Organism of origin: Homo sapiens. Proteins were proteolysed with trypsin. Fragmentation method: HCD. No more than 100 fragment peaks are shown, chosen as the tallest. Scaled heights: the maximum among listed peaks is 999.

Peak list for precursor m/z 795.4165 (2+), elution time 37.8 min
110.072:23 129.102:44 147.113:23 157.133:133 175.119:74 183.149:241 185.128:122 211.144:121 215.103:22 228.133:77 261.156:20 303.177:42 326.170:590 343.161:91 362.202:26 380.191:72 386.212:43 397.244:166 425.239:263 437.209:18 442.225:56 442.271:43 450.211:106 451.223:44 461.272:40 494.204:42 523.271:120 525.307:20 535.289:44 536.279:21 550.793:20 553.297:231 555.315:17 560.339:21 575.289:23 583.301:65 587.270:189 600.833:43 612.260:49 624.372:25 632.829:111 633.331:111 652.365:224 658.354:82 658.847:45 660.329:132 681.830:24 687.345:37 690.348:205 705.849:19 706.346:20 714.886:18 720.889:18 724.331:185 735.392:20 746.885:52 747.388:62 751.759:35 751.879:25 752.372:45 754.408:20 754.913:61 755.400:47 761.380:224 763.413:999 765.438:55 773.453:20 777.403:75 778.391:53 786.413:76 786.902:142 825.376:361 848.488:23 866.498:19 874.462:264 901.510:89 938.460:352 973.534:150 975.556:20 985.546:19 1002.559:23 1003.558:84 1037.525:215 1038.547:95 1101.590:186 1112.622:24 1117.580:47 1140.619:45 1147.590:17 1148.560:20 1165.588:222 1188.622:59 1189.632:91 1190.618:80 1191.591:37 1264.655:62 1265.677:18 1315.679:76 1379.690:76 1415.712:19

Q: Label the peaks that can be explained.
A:
mz,ion
175.119,y1
303.177,y2
450.211,y3
587.270,y4
724.331,y5
825.376,y6
938.460,y7
1037.525,y8
1165.588,y9
583.301,y9++
1264.655,y10
632.829,y10++
1379.690,y11
690.348,y11++
746.885,y12++
211.144,b2
326.170,b3
425.239,b4
553.297,b5
652.365,b6
866.498,b8
1003.558,b9
1140.619,b10
1415.712,b12
386.212,y3-CH4SO
523.271,y4-CH4SO
660.329,y5-CH4SO
761.380,y6-CH4SO
874.462,y7-CH4SO
973.534,y8-CH4SO
1101.590,y9-CH4SO
1148.560,y9-NH3
600.833,y10-CH4SO++
1315.679,y11-CH4SO
681.830,y11-NH3++
714.886,y12-CH4SO++
535.289,b5-H2O
848.488,b8-H2O
985.546,b9-H2O
183.149,a2
397.244,a4
624.372,a6
975.556,a9
1112.622,a10
763.413,precursor-CH4SO++
786.413,precursor-H2O++
786.902,precursor-NH3++
215.103,internal DV
228.133,internal VQ
343.161,internal DVQ
110.072,imm(H)
633.331,y10++ isotope
747.388,y12++ isotope

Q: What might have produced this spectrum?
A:
#1 PIDVQVITHHM(+15.99)QR (very high)

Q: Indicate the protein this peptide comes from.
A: Actin-related protein 3 (ACTR3, P61158), residues 362 to 374.

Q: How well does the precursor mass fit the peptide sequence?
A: Using the theoretical m/z of 795.4145, one obtains an error of +2.5 ppm.

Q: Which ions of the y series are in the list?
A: y1, y2, y3, y4, y5, y6, y7, y8, y9, y10, y11 and y12.